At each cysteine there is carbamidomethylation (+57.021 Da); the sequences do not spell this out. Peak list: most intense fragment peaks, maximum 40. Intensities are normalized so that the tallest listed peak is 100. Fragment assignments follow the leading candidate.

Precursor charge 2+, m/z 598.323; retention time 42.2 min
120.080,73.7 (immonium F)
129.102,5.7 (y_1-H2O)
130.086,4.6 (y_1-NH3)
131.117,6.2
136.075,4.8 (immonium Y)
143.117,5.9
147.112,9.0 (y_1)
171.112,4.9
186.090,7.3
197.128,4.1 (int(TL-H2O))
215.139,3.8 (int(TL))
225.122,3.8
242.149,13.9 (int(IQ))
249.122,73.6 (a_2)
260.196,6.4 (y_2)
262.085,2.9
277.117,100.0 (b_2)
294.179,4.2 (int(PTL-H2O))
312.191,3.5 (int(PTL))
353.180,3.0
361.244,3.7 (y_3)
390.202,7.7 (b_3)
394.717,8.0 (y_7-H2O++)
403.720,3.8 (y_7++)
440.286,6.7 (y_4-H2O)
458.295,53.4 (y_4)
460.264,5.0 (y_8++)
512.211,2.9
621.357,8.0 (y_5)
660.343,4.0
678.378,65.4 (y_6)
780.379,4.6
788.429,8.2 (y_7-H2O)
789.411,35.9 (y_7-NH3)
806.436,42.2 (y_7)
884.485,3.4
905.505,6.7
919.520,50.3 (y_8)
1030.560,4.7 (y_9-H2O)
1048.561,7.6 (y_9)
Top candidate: FEIQGYPTLK
Match confidence: 0.99
Mods: none; Elemental formula: C57H86N12O16; Explained intensity: 92%; Cleavages seen: 9 of 9; Source protein: Probable protein disulfide-isomerase A4 (C14B9.2, P34329); Position in protein: 101-110; Species: Caenorhabditis elegans; Observed mass: 1194.631 Da; Order not shown by the fragments: none

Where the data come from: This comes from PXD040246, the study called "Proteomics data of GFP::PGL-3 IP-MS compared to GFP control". organism=Caenorhabditis elegans. Conditions of this sample: material: embryos; treatment: heat stress (26 °C); extract: GFP-Trap immunoprecipitation. Cleavage enzyme: trypsin. Setup: Orbitrap Exploris 480, HCD.